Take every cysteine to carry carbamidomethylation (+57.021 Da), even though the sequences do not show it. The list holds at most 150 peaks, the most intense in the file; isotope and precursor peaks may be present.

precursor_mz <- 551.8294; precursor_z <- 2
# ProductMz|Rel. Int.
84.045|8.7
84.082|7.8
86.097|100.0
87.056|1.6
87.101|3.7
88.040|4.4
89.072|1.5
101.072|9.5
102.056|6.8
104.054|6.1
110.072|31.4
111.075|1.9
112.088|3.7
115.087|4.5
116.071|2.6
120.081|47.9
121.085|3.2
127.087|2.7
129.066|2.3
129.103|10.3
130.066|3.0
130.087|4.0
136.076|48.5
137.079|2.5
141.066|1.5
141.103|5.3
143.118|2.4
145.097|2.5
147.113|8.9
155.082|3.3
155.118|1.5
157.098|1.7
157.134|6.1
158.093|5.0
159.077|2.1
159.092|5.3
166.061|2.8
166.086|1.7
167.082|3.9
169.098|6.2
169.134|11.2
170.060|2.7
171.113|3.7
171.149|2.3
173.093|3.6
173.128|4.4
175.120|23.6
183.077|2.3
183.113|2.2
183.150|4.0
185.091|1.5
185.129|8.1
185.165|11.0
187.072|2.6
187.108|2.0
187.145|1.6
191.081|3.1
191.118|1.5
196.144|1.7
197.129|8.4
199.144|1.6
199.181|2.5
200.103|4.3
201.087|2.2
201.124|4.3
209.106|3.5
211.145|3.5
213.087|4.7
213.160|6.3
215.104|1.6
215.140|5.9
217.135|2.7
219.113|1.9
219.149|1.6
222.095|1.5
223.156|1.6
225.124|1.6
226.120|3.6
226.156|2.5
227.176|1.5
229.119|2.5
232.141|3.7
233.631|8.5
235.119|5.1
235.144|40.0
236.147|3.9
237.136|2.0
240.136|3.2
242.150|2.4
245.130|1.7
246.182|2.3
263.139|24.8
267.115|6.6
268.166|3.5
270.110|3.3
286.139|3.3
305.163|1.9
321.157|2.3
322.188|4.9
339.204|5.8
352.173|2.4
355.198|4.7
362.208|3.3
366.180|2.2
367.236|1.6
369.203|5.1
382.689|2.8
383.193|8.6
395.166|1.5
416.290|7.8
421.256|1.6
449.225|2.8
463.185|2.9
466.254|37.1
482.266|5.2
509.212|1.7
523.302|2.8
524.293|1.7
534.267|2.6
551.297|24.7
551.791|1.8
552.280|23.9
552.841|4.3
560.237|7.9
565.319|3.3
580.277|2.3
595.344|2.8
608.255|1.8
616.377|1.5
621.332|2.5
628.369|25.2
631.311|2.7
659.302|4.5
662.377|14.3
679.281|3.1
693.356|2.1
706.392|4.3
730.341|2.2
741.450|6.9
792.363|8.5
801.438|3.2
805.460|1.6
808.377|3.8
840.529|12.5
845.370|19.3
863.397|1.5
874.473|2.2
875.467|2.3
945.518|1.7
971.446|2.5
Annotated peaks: 147.11: y1 +K | 246.18: y2 +V | 416.29: y4 +GL | 628.37: y6 +PD | 741.45: y7 +L | 840.53: y8 +V | 263.14: b2 +YV | 362.21: b3 +V | 129.10: y1-H2O | 130.09: y1-NH3 | 245.13: b2-H2O | 235.14: a2 | 270.11: int PDG | 286.14: int DGL | 383.19: int LPDG | 482.27: int PDGLV | 84.08: K-NH3 immonium | 86.10: L/I immonium | 88.04: D immonium | 136.08: Y immonium | 87.10: L/I immonium iso1 | 137.08: Y immonium iso1 | 236.15: a2 iso1
Candidate peptides:
1) YVVLPDGLVK	0.99
Mods: none
Elemental formula: C53H87N11O14
Theoretical neutral mass: 1101.6434 Da
Mass error: +0.8 ppm
Backbone bonds with an ion: 6 of 9
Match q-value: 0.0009
Protein match: ESX-1 secretion system protein eccB1 (eccB1, A0ABY3YZ22)
Precursor neutral mass: 1101.644 Da

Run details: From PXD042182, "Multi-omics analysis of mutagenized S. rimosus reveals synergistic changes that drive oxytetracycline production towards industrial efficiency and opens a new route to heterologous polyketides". The sample was taken from Streptomyces rimosus subsp. rimosus. Recorded for this sample: material: cells. Protein cleavage by trypsin. The experiment used Q Exactive HF as its mass spectrometer. Multiply charged fragments may be listed at their singly charged m/z, since the data were charge-deconvoluted.